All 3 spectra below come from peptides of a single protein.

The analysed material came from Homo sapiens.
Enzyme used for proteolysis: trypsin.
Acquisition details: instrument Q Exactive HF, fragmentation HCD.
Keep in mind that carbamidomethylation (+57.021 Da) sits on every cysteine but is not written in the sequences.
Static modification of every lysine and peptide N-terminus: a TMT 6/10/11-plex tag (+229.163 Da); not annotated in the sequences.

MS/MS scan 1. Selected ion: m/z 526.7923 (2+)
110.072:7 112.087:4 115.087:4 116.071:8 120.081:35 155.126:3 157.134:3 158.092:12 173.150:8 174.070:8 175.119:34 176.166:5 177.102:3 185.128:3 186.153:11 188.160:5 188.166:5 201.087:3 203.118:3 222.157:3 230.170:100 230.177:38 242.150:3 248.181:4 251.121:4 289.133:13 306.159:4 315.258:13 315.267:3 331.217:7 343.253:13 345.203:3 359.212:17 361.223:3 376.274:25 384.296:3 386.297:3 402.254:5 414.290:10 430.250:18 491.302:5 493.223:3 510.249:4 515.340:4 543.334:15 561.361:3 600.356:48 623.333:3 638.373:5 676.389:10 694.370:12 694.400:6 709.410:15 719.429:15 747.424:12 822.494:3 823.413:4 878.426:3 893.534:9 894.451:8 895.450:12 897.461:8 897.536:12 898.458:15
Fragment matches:
- y1 +R, 175.12
- y2 +M, 306.16
- y4 +GF, 510.25
- y5 +L, 623.33
- y6 +A, 694.37
- b1 +E, 359.21
- b2 +A, 430.25
- b3 +L, 543.33
- b4 +G, 600.36
- b5 +F, 747.42
- y1-17, 158.09
- y2-17, 289.13
- y4-17, 493.22
- a1, 331.22
- a2, 402.25
- a3, 515.34
- a5, 719.43
- int(ALG), 242.15
- imm. R-17, 112.09
- imm. F, 120.08
- cleaved tag, 230.17
Likeliest peptide: EALGFMR, secure, 99%

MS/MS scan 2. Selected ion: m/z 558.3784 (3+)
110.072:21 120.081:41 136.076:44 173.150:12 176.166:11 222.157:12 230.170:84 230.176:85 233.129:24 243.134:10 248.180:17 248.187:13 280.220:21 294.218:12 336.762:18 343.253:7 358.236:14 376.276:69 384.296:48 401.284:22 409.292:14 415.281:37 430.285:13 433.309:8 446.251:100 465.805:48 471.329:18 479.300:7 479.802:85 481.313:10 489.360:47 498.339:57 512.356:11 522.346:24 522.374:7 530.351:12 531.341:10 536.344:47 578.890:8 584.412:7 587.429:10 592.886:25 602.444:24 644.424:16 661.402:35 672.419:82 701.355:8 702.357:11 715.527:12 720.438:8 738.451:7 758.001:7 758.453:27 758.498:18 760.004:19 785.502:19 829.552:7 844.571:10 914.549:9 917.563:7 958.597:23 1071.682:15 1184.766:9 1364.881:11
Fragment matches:
- y1 +K, 376.28
- y2 +I, 489.36
- y3 +L, 602.44
- y4 +L, 715.53
- y5 +E, 844.57
- b1 +K, 587.43
- b1(2+), 294.22
- b3 +LE, 829.55
- b3(2+), 415.28
- b4 +E, 958.60
- b4(2+), 479.80
- b5 +L, 1071.68
- b5(2+), 536.34
- b6 +L, 1184.77
- b6(2+), 592.89
- cleaved tag, 230.17
Likeliest peptide: KLEELLIK, secure, 99%

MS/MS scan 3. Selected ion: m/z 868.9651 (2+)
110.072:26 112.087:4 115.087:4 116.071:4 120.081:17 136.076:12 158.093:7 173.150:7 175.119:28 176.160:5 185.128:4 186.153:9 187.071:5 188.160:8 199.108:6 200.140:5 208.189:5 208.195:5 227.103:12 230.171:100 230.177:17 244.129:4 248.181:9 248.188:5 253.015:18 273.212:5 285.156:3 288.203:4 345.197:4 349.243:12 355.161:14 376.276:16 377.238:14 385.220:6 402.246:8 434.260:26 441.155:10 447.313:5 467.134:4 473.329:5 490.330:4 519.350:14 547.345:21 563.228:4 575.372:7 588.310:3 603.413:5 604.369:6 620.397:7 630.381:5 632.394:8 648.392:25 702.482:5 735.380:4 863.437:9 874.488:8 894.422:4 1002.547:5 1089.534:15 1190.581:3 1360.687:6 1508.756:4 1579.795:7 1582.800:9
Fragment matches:
- y1 +R, 175.12
- y2 +L, 288.20
- y3 +N, 402.25
- y5 +GE, 588.31
- y6 +F, 735.38
- y7 +Q, 863.44
- y9 +PE, 1089.53
- y10 +T, 1190.58
- y12 +GL, 1360.69
- b1 +F, 377.24
- b2 +G, 434.26
- b3 +L, 547.35
- b4 +T, 648.39
- b6 +PE, 874.49
- b7 +Q, 1002.55
- y1-17, 158.09
- y3-17, 385.22
- b4-18, 630.38
- a1, 349.24
- a3, 519.35
- a4, 620.40
- int(PEQ), 355.16
- imm. R-17, 112.09
- imm. F, 120.08
- cleaved tag, 230.17
Likeliest peptide: FGLTPEQFGENLR, secure, 99%

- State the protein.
  Transcription elongation factor SPT6 (SUPT6H, Q7KZ85).